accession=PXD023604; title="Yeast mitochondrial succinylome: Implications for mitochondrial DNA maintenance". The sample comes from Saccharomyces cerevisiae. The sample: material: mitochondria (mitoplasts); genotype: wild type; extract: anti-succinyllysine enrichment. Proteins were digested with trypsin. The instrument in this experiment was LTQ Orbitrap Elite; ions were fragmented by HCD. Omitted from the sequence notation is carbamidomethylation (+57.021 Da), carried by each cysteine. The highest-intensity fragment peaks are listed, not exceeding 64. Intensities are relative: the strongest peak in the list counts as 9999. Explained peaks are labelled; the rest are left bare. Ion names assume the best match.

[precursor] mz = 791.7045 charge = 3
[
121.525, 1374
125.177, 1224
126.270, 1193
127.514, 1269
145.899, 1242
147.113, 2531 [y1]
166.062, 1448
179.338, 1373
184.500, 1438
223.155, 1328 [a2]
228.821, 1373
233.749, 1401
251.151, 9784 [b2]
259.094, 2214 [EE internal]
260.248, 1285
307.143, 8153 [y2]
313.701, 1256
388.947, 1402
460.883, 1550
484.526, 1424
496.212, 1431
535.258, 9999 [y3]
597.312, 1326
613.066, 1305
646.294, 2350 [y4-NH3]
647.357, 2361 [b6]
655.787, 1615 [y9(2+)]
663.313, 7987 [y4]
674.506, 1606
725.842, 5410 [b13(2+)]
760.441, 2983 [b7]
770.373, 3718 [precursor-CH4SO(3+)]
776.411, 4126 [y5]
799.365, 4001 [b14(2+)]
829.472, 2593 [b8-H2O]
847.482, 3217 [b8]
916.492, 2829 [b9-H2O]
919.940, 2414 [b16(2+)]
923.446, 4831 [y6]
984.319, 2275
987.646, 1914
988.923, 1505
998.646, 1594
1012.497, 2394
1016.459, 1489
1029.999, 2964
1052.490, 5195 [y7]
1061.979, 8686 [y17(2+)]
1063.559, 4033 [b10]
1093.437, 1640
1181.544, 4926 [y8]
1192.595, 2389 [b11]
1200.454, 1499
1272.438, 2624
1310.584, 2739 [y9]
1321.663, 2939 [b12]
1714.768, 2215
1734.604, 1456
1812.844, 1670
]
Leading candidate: IHPIGELSSEEEEM[+15.9949]LQK[+100.0160]CK (0.99)
Formula: C99H161N25O38S2; Monoisotopic mass: 2372.0876 Da; Share of listed intensity explained: 69%; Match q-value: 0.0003; Protein match: Malate dehydrogenase, mitochondrial (MDH1, P17505); Residues: 299-317; Residues whose order the peaks leave open: I1-H2, P3-E6, S9-E10